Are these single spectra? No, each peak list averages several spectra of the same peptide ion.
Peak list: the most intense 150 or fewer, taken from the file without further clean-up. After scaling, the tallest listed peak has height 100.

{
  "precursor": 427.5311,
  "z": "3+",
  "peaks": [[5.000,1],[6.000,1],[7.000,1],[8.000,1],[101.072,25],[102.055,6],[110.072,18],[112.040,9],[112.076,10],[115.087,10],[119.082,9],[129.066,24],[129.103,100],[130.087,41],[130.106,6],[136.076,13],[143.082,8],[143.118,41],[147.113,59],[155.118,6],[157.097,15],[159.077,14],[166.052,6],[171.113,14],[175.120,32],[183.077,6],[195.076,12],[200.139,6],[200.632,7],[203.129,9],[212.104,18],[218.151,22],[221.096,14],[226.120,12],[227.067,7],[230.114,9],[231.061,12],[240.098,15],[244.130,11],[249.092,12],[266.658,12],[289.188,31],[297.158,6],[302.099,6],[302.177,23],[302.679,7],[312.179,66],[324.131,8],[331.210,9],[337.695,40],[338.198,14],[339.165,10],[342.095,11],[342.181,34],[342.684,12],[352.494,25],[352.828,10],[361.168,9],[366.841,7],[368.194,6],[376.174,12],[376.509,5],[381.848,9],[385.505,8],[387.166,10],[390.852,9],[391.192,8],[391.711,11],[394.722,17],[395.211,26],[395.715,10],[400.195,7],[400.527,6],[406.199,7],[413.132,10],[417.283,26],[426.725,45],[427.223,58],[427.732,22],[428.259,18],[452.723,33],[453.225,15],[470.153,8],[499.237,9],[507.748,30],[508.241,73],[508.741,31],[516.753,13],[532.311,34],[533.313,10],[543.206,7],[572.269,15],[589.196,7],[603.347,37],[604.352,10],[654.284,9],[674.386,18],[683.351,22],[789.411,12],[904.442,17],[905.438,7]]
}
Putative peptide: M(+15.99)TQDDAADKAAK - 99%
PTMs: oxidation on M1 | Elemental formula: C50H85N15O22S | Explained intensity: 53% | Bond coverage: 10 of 11 | Source protein: Dipeptide and tripeptide permease A (dtpA, P77304) | Position in protein: 485-496 | Order not shown by the fragments: M1-T2
Fragment ions:
ion	m/z
y1	147.113
y2	218.151
y3	289.188
y4	417.283
y5	532.311
y5 2+	266.658
y6	603.347
y6 2+	302.177
y7	674.386
y7 2+	337.695
y8	789.411
y8 2+	395.211
y9	904.442
y9 2+	452.723
y10 2+	516.753
b2	249.092
y1-H2O	129.103
y1-NH3	130.087
y2-H2O	200.139
y4-NH3 2+	200.632
y10-H2O 2+	507.748
y10-NH3 2+	508.241
b5-CH4SO	543.206
b5-H2O	589.196
a2	221.096
p-CH4SO 3+	406.199
int(AA-CO)	115.087
int(AA)	143.082
int(TQ-H2O)	212.104
int(TQ)	230.114
int(DD)	231.061
int(DK)	244.130
int(DDA)	302.099
imm Q	101.072
y1-H2O iso1	130.106
y6 2+ iso1	302.679
y7 2+ iso1	338.198
y8 2+ iso1	395.715
y9 2+ iso1	453.225
y10-NH3 2+ iso1	508.741
y5 iso1	533.313
y6 iso1	604.352
y9 iso1	905.438

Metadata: The sample comes from Escherichia coli. Frag. method: HCD.